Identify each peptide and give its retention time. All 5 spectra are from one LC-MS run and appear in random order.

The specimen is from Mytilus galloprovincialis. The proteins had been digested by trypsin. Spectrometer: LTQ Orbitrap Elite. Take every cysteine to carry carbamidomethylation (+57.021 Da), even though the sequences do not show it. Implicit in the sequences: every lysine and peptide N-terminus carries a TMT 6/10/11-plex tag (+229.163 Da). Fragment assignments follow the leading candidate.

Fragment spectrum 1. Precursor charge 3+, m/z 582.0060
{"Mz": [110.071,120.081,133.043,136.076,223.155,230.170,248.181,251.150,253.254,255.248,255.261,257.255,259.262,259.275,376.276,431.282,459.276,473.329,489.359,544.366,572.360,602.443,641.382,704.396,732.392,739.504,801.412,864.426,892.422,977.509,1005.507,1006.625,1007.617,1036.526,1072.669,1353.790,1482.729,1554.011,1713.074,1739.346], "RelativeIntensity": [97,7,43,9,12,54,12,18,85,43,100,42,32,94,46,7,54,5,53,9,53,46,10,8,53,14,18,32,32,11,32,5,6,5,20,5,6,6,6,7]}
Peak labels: 376.276 y1 +K, 489.359 y2 +I, 602.443 y3 +L, 739.504 y4 +H, 459.276 b3 +GAT, 572.360 b4 +I, 732.392 b5 +C, 892.422 b6 +C, 1005.507 b7 +L, 431.282 a3, 544.366 a4, 704.396 a5, 864.426 a6, 977.509 a7, 223.155 LH-CO internal, 251.150 LH internal, 110.071 immonium H, 133.043 immonium C(cam), 230.170 whole tag
Shortlist:
  GATICCLHLIK 0.99
RT (min): 108.0

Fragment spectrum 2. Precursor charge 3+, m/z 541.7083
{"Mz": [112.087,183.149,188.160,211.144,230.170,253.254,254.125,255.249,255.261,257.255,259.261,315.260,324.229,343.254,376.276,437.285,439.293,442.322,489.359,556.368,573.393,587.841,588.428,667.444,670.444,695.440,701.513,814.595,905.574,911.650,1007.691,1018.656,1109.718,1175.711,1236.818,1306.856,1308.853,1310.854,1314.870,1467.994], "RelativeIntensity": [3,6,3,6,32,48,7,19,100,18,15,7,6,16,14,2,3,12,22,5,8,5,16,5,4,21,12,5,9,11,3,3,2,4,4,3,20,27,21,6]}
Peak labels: 376.276 y1 +K, 489.359 y2 +L, 588.428 y3 +V, 701.513 y4 +L, 814.595 y5 +L, 911.650 y6 +P, 343.254 b1 +I, 442.322 b2 +V, 556.368 b3 +N, 695.440 b4-NH3, 905.574 b6-NH3, 1018.656 b7-NH3, 315.260 a1, 324.229 PLL internal, 112.087 immonium R-NH3, 230.170 whole tag
Shortlist:
  IVNRPLLVLK 0.99
RT (min): 117.3

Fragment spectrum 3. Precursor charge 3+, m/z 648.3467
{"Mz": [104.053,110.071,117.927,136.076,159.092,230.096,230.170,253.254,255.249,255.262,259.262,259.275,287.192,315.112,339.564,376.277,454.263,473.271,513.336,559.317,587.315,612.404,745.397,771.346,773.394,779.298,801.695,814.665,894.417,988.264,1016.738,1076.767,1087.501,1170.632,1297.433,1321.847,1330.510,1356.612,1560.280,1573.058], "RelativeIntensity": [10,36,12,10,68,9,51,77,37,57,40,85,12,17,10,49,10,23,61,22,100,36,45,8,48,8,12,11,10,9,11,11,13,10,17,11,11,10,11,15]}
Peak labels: 376.277 y1 +K, 513.336 y2 +H, 612.404 y3 +V, 1170.632 y8, 287.192 b1 +G, 473.271 b2 +W, 587.315 b3 +N, 773.394 b4 +W, 1087.501 b7 +PCG, 559.317 a3, 745.397 a4, 315.112 PCG internal, 104.053 immonium M, 110.071 immonium H, 159.092 immonium W, 230.170 whole tag
Shortlist:
  GWNWPCGMIVHK 0.99
RT (min): 134.5

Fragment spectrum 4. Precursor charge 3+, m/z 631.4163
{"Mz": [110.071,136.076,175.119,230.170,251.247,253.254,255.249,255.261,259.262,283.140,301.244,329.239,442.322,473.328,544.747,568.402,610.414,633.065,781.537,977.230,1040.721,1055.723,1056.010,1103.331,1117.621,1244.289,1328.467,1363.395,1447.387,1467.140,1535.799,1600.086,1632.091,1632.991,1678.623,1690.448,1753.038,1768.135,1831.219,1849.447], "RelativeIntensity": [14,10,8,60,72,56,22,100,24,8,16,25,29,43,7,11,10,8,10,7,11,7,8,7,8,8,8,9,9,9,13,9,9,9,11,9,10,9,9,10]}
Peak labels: 473.328 y2 +PK, 1040.721 y5 +PIK, 329.239 b1 +V, 442.322 b2 +I, 610.414 b4 +PA, 301.244 a1, 230.170 whole tag
Shortlist:
  VIPANQPIKPK 0.99
RT (min): 89.3

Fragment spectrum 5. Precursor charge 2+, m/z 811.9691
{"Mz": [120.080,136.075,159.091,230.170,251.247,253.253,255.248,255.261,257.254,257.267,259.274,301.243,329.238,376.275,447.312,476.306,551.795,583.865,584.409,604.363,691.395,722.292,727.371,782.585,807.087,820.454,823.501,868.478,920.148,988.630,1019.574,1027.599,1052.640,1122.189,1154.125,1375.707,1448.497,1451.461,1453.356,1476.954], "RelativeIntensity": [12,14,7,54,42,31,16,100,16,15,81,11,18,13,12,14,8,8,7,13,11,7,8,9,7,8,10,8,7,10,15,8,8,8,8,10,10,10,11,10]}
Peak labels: 376.275 y1 +K, 447.312 y2 +A, 1019.574 y7, 329.238 b1 +V, 476.306 b2 +F, 604.363 b3 +Q, 691.395 b4 +S, 301.243 a1, 120.080 immonium F, 159.091 immonium W, 230.170 whole tag
Shortlist:
  VFQSLGWEAK 0.99
RT (min): 142.8